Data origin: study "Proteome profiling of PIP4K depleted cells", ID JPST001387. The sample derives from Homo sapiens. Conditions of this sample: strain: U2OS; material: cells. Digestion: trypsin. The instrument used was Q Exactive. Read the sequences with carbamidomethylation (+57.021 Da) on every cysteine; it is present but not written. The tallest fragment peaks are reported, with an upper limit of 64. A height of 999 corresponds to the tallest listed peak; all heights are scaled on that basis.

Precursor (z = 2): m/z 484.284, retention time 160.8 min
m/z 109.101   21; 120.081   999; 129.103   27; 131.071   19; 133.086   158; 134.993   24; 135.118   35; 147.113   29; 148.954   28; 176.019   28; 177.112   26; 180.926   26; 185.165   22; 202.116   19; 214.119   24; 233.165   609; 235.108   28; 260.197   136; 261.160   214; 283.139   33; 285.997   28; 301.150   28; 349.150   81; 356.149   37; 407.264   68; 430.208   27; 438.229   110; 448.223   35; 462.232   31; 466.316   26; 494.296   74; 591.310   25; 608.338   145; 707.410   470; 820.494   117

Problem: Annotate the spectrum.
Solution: y1 +K at 147.113 | y2 +L at 260.197 | y3 +F at 407.264 | y4 +S at 494.296 | y5 +N at 608.338 | y6 +V at 707.410 | y7 +L at 820.494 | b2 +FL at 261.160 | y1-H2O at 129.103 | y5-NH3 at 591.310 | a2 at 233.165 | int. VN at 214.119 | int. SF at 235.108 | int. VNS-H2O at 283.139 | int. VNS at 301.150 | int. NSF at 349.150 | int. NSFL at 462.232 | F immonium at 120.081

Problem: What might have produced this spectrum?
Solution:
- FLVNSFLK, very high

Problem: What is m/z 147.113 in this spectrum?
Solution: The signal at m/z 147.113 corresponds to y1, namely the last residue (K), charge 1+.

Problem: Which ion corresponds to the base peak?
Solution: At m/z 120.081: F immonium, corresponding to the immonium ion of phenylalanine.